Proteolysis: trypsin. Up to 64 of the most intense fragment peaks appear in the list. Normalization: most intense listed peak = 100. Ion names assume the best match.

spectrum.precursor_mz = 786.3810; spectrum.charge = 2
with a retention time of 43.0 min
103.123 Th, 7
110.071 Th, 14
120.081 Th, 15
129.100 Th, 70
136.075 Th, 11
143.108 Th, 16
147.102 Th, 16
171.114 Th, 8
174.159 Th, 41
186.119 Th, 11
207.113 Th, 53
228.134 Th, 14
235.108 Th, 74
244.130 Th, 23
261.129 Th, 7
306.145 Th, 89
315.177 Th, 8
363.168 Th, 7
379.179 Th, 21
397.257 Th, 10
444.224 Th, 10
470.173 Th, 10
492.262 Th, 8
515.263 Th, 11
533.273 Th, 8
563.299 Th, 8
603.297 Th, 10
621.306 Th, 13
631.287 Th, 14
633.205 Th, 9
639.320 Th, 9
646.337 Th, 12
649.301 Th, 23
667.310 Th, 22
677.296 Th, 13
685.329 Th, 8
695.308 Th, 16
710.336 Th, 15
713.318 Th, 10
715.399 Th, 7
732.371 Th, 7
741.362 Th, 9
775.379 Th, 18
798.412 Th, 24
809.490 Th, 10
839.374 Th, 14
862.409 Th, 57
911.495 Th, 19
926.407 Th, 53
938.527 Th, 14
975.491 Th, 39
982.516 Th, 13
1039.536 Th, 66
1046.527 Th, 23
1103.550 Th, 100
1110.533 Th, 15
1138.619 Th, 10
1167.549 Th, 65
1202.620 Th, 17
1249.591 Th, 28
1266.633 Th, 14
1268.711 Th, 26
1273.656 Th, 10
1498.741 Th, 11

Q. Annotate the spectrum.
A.
m/z 379.179: y3 +GM[Oxidation]R
m/z 492.262: y4 +L
m/z 563.299: y5 +A
m/z 710.336: y6 +M[Oxidation]
m/z 839.374: y7 +E
m/z 926.407: y8 +S
m/z 1110.533: y10 +AL
m/z 1167.549: y11 +G
m/z 1266.633: y12 +V
m/z 235.108: b2 +SF
m/z 306.145: b3 +A
m/z 533.273: b6 +VGA
m/z 315.177: y3-64
m/z 646.337: y6-64
m/z 775.379: y7-64
m/z 862.409: y8-64
m/z 975.491: y9-64
m/z 1046.527: y10-64
m/z 1103.550: y11-64
m/z 1202.620: y12-64
m/z 1249.591: y12-17
m/z 1273.656: y13-64
m/z 444.224: b5-18
m/z 515.263: b6-18
m/z 207.113: a2
m/z 228.134: int. AVG
m/z 120.081: F immonium

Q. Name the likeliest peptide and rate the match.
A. SFAVGALSEM[Oxidation]ALGM[Oxidation]R (very strong, 99%)

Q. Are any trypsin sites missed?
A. None were missed.